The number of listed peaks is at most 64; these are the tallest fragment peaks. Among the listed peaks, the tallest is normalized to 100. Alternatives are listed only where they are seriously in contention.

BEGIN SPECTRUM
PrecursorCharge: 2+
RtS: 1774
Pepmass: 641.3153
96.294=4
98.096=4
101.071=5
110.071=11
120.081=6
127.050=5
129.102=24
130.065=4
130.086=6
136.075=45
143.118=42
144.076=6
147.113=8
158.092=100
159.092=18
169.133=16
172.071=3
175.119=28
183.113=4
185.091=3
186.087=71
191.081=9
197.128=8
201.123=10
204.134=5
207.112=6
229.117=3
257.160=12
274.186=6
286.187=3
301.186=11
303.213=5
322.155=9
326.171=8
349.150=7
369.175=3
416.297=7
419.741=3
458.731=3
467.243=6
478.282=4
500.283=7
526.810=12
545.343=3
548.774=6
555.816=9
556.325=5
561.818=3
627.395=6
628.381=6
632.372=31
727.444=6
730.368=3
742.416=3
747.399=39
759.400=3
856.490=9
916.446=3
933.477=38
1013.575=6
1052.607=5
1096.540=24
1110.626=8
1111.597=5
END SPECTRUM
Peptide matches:
#1 [Carbamidomethyl]-GAYWDSEIKR [70%]
Fragment ions: 136.08 is imm. Y | 158.09 is a2 | 159.09 is imm. W | 175.12 is y1 | 186.09 is b2 | 286.19 is y2-NH3 | 303.21 is y2 | 349.15 is b3 | 416.30 is y3 | 458.73 is y7-NH3 2+ | 467.24 is y7 2+ | 545.34 is y4 | 548.77 is y8 2+ | 632.37 is y5 | 730.37 is y6-NH3 | 747.40 is y6 | 916.45 is y7-NH3 | 933.48 is y7 | 1096.54 is y8

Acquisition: Material from Escherichia coli was analysed. Protease: trypsin. Fragmentation by HCD; spectra measured on Q Exactive.